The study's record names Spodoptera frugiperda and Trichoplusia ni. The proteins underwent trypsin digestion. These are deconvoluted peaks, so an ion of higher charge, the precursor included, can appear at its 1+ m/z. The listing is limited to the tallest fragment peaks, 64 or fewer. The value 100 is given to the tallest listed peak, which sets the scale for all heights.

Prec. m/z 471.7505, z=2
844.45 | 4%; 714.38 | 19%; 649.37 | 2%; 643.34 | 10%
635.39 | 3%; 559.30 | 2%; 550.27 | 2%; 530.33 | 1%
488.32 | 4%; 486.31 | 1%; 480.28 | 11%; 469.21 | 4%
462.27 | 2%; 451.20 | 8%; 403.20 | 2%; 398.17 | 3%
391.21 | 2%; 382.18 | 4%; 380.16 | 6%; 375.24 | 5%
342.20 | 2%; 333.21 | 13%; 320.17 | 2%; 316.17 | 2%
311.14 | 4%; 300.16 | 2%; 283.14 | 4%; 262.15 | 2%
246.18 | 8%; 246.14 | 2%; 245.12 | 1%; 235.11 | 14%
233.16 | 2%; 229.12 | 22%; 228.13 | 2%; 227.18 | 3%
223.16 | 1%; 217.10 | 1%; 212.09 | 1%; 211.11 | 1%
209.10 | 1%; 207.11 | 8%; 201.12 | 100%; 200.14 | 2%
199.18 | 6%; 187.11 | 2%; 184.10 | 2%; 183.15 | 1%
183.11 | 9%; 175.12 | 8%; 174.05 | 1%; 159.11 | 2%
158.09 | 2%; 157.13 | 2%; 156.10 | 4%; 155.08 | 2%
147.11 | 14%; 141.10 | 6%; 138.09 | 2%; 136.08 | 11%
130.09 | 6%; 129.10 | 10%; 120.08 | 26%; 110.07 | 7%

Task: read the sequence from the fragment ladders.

Precursor m/z 471.7505 at 2+ works out to 941.486 Da neutral mass.

The y series is read from the C-terminus and starts from water plus a proton (19.018):
y1 147.11: +128.09 = K
y2 246.18: +99.07 = V
y3 333.21: +87.03 = S
y4 480.28: +147.07 = F
y5 643.34: +163.06 = Y
y6 714.38: +71.04 = A
From the final y ion to the full peptide (MH+): 228.11 = a gap consistent with D + L/I, or E + V

b series, read from the N-terminus, starting from a proton (1.007):
b2 229.12: +228.11 = a gap consistent with D + L/I, or E + V, or M + P
b3 300.16: +71.04 = A

These singly charged ions give only part of the sequence: {228.11}AYFSVK.

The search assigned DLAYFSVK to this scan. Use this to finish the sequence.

- DL: calculated 228.111, observed 228.11
Total: 941.486 Da calculated, 941.486 Da from the precursor.

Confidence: near certain
Assignments:
y1 147.11
y2 246.18
y3 333.21
y4 480.28
y5 643.34
y6 714.38
b2 229.12
b3 300.16
y1-H2O 129.10
y1-NH3 130.09
y4-H2O 462.27
b2-H2O 211.11
a2 201.12
internal-SV-CO 159.11
internal-SV 187.11
internal-AY-CO 207.11
internal-AY 235.11
internal-YF-CO 283.14
internal-YF 311.14
internal-YFS-H2O 380.16
internal-AYF 382.18
internal-YFS 398.17
internal-AYFS 469.21
imm(F) 120.08
imm(Y) 136.08